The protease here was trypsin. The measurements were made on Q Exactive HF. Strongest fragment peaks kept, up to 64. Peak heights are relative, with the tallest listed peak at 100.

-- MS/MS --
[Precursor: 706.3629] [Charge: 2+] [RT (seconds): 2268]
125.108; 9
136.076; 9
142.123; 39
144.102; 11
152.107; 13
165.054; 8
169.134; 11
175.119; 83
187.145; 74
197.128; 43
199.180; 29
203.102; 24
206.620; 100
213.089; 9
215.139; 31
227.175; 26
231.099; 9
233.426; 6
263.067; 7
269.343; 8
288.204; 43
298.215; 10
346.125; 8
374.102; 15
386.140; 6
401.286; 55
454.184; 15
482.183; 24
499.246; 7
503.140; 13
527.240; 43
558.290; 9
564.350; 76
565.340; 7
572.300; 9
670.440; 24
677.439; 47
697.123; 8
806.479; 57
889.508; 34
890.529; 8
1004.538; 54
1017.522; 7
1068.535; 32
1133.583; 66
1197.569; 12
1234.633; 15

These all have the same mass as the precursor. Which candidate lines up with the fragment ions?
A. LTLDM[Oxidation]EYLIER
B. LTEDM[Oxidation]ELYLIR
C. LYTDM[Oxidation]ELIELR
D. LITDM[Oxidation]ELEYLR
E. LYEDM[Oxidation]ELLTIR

Answer B: LTEDM[Oxidation]ELYLIR. Ion matches (b and y): 3 for A, 9 for B, 2 for C, 3 for D and 2 for E.

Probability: 0.99
Assigned peaks: imm Y (136.076), y1 (175.119), a2 (187.145), b2-H2O (197.128), internal-LI-CO (199.180), internal-TE-CO (203.102), internal-TE-H2O (213.089), b2 (215.139), internal-LI (227.175), internal-TE (231.099), internal-DM[Oxidation] (263.067), y2 (288.204), internal-TED (346.125), y3 (401.286), y4 (564.350), y5 (677.439), y6 (806.479), y7-CH4SO (889.508), y8-CH4SO (1004.538), y8 (1068.535), y9-CH4SO (1133.583), y9 (1197.569), y10-CH4SO (1234.633)